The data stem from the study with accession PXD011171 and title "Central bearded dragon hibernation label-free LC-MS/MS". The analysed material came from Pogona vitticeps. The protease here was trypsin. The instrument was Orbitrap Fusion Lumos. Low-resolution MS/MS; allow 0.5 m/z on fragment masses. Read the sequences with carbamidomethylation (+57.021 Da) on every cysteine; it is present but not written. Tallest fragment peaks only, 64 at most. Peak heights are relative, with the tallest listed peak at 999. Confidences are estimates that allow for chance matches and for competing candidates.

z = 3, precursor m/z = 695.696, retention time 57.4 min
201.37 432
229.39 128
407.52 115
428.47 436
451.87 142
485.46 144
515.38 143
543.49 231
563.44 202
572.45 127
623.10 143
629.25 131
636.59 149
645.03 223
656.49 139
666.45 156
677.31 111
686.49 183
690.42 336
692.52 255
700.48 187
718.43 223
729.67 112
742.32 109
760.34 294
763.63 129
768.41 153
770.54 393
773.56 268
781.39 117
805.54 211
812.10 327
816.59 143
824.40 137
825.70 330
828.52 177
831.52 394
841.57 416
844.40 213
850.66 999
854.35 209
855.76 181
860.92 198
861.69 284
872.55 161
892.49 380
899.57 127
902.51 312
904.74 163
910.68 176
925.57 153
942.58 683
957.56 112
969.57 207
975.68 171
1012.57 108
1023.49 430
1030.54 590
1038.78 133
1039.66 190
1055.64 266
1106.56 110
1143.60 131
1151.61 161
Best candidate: KACADATLAQITANIDPVGR [near certain]
Mods: only the fixed ones
Share of listed intensity explained: 35%
Backbone bonds with an ion: 10 of 19
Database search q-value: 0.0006
Residues the ladder does not order: K1-T7, P17-R20
What each peak is: y9 = 942.58, b10 = 1030.54, y4 = 428.47, y8 = 841.57, b8 = 831.52, y7 = 770.54, b9 = 902.51, y10 = 1055.64, y5 = 543.49, b7 = 718.43, b11-H2O++ = 563.44, b7-H2O = 700.48, y9-NH3 = 925.57, b12++ = 623.10, b9++ = 451.87, y6 = 656.49, b11 = 1143.60, b11++ = 572.45, b10-H2O = 1012.57